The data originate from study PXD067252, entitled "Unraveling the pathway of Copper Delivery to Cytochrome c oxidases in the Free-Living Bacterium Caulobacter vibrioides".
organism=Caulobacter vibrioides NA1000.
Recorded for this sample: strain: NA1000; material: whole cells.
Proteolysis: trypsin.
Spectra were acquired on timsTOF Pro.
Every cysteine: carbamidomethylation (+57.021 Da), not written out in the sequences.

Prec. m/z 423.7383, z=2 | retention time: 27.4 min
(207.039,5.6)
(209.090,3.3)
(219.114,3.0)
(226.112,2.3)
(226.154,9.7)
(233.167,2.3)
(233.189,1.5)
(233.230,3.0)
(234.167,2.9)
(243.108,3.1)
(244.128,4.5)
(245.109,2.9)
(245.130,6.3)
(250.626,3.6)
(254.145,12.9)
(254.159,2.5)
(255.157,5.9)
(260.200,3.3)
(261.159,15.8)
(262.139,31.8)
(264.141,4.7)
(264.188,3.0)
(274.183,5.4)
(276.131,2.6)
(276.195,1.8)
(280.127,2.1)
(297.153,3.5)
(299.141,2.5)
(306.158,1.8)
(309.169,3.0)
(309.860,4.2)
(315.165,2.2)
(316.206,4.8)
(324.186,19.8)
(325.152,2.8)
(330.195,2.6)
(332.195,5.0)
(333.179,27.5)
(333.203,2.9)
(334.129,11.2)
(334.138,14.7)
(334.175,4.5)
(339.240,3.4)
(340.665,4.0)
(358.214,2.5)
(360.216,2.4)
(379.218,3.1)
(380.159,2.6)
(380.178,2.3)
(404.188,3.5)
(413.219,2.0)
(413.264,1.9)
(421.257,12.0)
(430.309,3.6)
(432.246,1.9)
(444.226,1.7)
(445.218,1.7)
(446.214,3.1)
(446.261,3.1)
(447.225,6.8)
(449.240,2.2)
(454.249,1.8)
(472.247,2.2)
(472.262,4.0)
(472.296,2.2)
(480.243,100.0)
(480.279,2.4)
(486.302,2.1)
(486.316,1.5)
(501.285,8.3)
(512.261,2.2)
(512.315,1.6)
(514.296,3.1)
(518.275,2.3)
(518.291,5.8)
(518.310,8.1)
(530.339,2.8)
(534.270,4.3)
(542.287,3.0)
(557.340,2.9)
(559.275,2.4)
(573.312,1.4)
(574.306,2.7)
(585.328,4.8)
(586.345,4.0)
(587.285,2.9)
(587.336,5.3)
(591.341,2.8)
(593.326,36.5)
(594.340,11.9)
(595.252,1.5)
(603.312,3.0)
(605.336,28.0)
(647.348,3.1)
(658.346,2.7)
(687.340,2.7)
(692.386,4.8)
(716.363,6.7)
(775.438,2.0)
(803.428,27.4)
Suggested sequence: AT(-18.01)VIFADK (0.90)
Modified residues: dehydration on T2
Calculated mass: 845.4647 Da
Precursor error: -3.1 ppm
Intensity explained: 42%
Bond coverage: 6 of 7
Protein match: DNA-directed RNA polymerase subunit beta' (rpoC, Q9AAU1)
Location: 616-623
Protein's organism: Caulobacter vibrioides
Precursor neutral mass: 845.462 Da
Assignments: y2 = 262.139, y3 = 333.179, y4 = 480.243, y5 = 593.326, y6 = 692.386, y7 = 775.438, b3 = 254.145, b5 = 514.296, b6 = 585.328, y2-H2O = 244.128, y2-NH3 = 245.109, y3-H2O = 315.165, y7-H2O++ = 379.218, a3 = 226.154, a5 = 486.302, a6 = 557.340, internal-IFA = 332.195, internal-FAD = 334.138